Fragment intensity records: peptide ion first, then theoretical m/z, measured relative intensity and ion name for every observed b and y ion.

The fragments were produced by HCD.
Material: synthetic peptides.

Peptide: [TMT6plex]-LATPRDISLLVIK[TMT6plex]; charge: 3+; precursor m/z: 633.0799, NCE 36
BEGIN PEAKS
343.254	200 = b1+
376.276	799 = y1+
384.750	200 = b5++
442.264	599 = b6++
489.360	999 = y2+
515.339	400 = b3+
542.322	200 = b8++
588.428	999 = y3+
598.864	400 = b9++
655.406	799 = b10++
701.512	599 = y4+
704.940	799 = b11++
761.482	200 = b12++
777.993	400 = y12++
901.628	200 = y6+
END PEAKS

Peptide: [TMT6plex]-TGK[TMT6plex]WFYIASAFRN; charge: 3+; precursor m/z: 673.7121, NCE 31
BEGIN PEAKS
133.061	140 = y1+
289.162	30 = y2+
331.218	130 = b1+
373.252	250 = b3++
388.239	40 = b2+
436.230	40 = y3+
466.292	370 = b4++
507.267	40 = y4+
539.826	809 = b5++
594.299	230 = y5+
621.358	999 = b6++
665.337	420 = y6+
677.900	779 = b7++
713.418	480 = b8++
756.934	270 = b9++
778.421	200 = y7+
792.453	220 = b10++
844.959	140 = y12++
865.987	90 = b11++
941.484	260 = y8+
1088.552	80 = y9+
END PEAKS

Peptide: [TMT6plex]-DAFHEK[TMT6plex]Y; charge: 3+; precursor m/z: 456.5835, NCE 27
BEGIN PEAKS
182.081	26 = y1+
345.197	103 = b1+
350.684	794 = b4++
403.224	397 = y4++
415.206	743 = b5++
416.234	167 = b2+
476.758	26 = y5++
512.277	90 = y6++
539.339	679 = y2+
563.303	999 = b3+
593.835	26 = b6++
668.382	704 = y3+
700.362	64 = b4+
805.441	38 = y4+
END PEAKS

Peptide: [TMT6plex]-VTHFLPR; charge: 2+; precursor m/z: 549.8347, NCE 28
BEGIN PEAKS
175.119	420 = y1+
272.172	420 = y2+
329.239	519 = b1+
357.710	450 = b4++
385.256	100 = y3+
414.252	240 = b5++
430.286	210 = b2+
532.324	130 = y4+
567.345	360 = b3+
669.383	210 = y5+
714.414	599 = b4+
770.431	739 = y6+
827.498	999 = b5+
END PEAKS

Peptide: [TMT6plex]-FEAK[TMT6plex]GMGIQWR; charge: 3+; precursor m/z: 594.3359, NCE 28
BEGIN PEAKS
175.119	669 = y1+
361.198	110 = y2+
377.239	240 = b1+
467.792	150 = b4++
489.257	70 = y3+
496.302	160 = b5++
506.281	290 = b2+
561.823	230 = b6++
577.318	140 = b3+
590.333	949 = b7++
602.341	40 = y4+
602.845	90 = y8++
638.363	390 = y9++
646.875	699 = b8++
659.362	170 = y5+
702.885	330 = y10++
710.905	999 = b9++
803.944	400 = b10++
847.424	220 = y7+
END PEAKS

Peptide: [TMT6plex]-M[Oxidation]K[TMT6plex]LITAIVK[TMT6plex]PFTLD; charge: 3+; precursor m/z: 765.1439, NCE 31
BEGIN PEAKS
247.129	53 = y2+
348.177	53 = y3+
367.735	105 = b2++
424.277	263 = b3++
480.819	841 = b4++
531.343	421 = b5++
566.862	736 = b6++
592.298	894 = y5+
623.404	789 = b7++
672.938	473 = b8++
851.567	999 = b9++
949.556	368 = y6+
959.113	105 = y13++
1048.624	368 = y7+
1161.708	105 = y8+
1232.745	158 = y9+
1333.793	210 = y10+
END PEAKS

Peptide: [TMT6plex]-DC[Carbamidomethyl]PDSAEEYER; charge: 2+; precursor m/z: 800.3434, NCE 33
BEGIN PEAKS
175.119	709 = y1+
304.162	60 = y2+
345.197	679 = b1+
467.225	390 = y3+
505.228	450 = b2+
548.233	20 = y9++
596.267	330 = y4+
628.248	30 = y10++
717.307	759 = b4+
725.310	60 = y5+
796.347	80 = y6+
804.340	170 = b5+
875.377	230 = b6+
883.379	999 = y7+
998.406	70 = y8+
1004.419	380 = b7+
1095.459	460 = y9+
1133.462	519 = b8+
1255.490	539 = y10+
1296.525	140 = b9+
1425.568	200 = b10+
END PEAKS

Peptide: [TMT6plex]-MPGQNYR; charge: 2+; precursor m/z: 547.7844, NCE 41
BEGIN PEAKS
175.119	799 = y1+
338.182	100 = y2+
361.211	809 = b1+
452.225	110 = y3+
515.285	250 = b3+
643.344	180 = b4+
734.358	999 = y6+
757.386	140 = b5+
920.450	110 = b6+
END PEAKS

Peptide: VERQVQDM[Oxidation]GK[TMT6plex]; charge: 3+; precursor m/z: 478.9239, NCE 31
BEGIN PEAKS
229.118	100 = b2+
257.143	30 = b4++
290.670	90 = y3++
306.677	50 = b5++
348.183	50 = y4++
370.706	50 = b6++
376.276	230 = y1+
385.219	70 = b3+
428.220	140 = b7++
433.297	999 = y2+
513.278	230 = b4+
580.333	150 = y3+
603.827	190 = y8++
612.346	390 = b5+
668.348	210 = y9++
695.360	260 = y4+
740.405	210 = b6+
823.418	20 = y5+
855.432	230 = b7+
END PEAKS

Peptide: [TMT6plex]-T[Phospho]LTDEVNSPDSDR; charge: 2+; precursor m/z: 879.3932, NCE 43
BEGIN PEAKS
175.119	999 = y1+
290.146	80 = y2+
377.178	889 = y3+
411.184	90 = b1+
492.205	30 = y4+
589.258	170 = y5+
676.290	110 = y6+
740.343	30 = b4+
869.385	30 = b5+
889.401	120 = y8+
1018.444	200 = y9+
1133.471	50 = y10+
1234.518	60 = y11+
1347.602	40 = y12+
END PEAKS

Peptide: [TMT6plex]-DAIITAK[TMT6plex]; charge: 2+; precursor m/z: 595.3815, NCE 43
BEGIN PEAKS
345.197	999 = b1+
376.276	769 = y1+
416.234	889 = b2+
447.313	270 = y2+
529.318	859 = b3+
548.361	470 = y3+
642.402	350 = b4+
661.445	290 = y4+
743.450	140 = b5+
774.529	100 = y5+
845.566	210 = y6+
END PEAKS

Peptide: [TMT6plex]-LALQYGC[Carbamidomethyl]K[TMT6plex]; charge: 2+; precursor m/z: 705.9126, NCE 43
BEGIN PEAKS
343.254	999 = b1+
376.276	300 = y1+
414.291	989 = b2+
527.375	360 = b3+
536.306	130 = y2+
593.328	290 = y3+
655.434	270 = b4+
756.391	230 = y4+
818.497	40 = b5+
875.519	30 = b6+
884.450	80 = y5+
997.534	50 = y6+
1068.571	50 = y7+
END PEAKS